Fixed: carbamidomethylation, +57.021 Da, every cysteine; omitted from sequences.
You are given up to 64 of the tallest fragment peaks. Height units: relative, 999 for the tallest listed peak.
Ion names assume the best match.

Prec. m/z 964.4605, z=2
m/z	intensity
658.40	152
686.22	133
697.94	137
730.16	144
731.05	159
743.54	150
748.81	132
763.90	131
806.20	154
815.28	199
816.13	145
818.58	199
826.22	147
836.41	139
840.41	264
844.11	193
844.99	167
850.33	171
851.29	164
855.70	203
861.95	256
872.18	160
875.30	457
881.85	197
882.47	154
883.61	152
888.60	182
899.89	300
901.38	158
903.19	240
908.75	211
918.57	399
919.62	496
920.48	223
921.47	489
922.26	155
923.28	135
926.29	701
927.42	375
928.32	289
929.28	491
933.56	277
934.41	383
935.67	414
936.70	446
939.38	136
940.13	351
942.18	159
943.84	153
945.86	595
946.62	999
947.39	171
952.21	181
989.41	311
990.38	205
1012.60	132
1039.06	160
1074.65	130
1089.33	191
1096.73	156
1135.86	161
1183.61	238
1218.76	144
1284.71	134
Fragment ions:
| m/z | ion |
|---|---|
| 989.41 | y9 |
| 840.41 | b8 |
| 939.38 | b9 |
| 921.47 | b9-H2O |
| 990.38 | y9 iso1 |
Call: MVSQSHAVVPEGADKGCR
Confidence: 60%
Observed mass: 1926.906 Da

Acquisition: Taxon: Mus musculus. Experimental condition: material: pulmonary artery smooth muscle cells; genotype: BMPR2 mutant, PERK conditional knockout; treatment: hypoxia. Proteins were proteolysed with trypsin. Measurements were performed with Orbitrap Fusion ETD as the instrument. Fragment m/z values are accurate only to about 0.5.